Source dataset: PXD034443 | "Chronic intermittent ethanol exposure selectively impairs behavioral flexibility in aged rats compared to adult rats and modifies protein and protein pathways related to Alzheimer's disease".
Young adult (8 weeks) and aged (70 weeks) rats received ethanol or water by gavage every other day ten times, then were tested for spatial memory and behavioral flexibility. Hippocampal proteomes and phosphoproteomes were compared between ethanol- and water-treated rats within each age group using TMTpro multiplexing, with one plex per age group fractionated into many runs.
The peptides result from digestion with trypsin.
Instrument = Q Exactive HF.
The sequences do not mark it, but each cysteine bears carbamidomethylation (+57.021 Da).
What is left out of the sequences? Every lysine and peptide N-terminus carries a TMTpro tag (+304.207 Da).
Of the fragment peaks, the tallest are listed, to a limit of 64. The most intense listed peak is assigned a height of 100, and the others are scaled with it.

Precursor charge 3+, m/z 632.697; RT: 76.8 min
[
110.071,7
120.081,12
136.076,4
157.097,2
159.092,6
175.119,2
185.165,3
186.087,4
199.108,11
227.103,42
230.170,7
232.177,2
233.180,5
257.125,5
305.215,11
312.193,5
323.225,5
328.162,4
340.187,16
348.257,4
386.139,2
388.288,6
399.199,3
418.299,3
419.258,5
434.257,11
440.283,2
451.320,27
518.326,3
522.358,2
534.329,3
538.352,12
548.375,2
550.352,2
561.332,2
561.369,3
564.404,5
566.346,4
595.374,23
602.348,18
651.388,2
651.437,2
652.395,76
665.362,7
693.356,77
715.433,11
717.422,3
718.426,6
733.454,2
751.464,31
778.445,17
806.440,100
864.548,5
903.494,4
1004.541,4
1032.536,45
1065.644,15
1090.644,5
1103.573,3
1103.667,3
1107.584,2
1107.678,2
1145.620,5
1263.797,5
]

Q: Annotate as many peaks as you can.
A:
451.320	y_1 +K
538.352	y_2 +S
595.374	y_3 +G
652.395	y_4 +G
751.464	y_5 +V
864.548	y_6 +I
1090.644	y_8 +PE
434.257	b_1 +E
693.356	b_3 +VC
806.440	b_4 +I
903.494	b_5 +P
1032.536	b_6 +E
1145.620	b_7 +I
733.454	y_5-H2O
665.362	a_3
778.445	a_4
1004.541	a_6
157.097	int. VG
199.108	int. PE-CO
227.103	int. PE
340.187	int. IPE
305.215	tag ion

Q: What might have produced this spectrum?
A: EVCIPEIVGGSK [confident]

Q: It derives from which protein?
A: Storkhead box 2 (Stox2, A0A8I5ZTK2), residues 621 to 632.

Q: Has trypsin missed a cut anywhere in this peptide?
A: No missed cleavages.

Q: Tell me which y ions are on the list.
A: y1, y2, y3, y4, y5, y6 and y8.